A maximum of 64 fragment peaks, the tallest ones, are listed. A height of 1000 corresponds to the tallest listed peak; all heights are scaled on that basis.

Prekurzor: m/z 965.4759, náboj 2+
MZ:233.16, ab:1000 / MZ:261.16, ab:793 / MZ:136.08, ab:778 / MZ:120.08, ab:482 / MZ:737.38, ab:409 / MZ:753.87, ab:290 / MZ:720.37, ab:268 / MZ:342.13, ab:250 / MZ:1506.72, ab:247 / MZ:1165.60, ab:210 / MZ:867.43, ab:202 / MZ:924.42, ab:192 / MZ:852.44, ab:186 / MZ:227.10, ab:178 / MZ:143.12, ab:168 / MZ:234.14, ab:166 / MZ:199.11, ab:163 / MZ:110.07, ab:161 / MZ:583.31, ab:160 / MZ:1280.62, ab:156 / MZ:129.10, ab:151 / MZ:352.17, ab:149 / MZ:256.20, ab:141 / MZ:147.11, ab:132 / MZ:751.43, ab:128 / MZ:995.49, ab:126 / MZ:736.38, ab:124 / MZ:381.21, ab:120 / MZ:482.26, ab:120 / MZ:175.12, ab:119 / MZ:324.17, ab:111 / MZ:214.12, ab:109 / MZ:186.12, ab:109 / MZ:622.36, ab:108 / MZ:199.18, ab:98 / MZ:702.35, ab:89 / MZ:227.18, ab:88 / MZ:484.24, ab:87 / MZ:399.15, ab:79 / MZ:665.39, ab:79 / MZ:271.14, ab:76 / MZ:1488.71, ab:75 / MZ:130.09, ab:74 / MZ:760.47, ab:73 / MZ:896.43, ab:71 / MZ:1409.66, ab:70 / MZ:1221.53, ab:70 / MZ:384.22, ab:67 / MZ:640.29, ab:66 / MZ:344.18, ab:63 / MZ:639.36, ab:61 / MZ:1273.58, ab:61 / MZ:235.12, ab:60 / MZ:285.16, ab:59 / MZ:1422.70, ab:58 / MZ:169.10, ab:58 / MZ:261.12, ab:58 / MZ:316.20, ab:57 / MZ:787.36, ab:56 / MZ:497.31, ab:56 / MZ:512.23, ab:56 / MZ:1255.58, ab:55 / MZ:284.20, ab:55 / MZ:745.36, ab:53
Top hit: FLYPEDGLQFHTTFSK
Confidence: almost certain
Modifications: none; Elemental formula: C92H128N20O26; Theoretical neutral mass: 1928.9309 Da; Precursor error: +3.3 ppm; Bond coverage: 13 of 15; Observed mass: 1928.937 Da; Residues whose order the peaks leave open: F1-L2, G7-L8
Fragment annotation: imm H (110.07), imm F (120.08), y1-H2O (129.10), y1-NH3 (130.09), imm Y (136.08), y1 (147.11), internal PE-CO (199.11), internal PE (227.10), a2 (233.16), y2 (234.14), internal YP (261.12), b2 (261.16), internal PED (342.13), y3 (381.21), internal PEDG (399.15), y4 (482.26), internal PEDGL (512.23), y5 (583.31), internal PEDGLQ (640.29), y6-H2O (702.35), y6 (720.37), y13^2 (753.87), y7 (867.43), y8 (995.49), y10 (1165.60), y11 (1280.62), y12 (1409.66), y13-H2O (1488.71), y13 (1506.72)

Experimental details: Taxon: Homo sapiens. The sample: clinical group: histologically normal; time: adult; material: lung; extract: basic reversed-phase peptide fractionation; method: basic reversed-phase fractionation, LTQ Orbitrap Velos; fraction: 01. How were the ions fragmented? By HCD.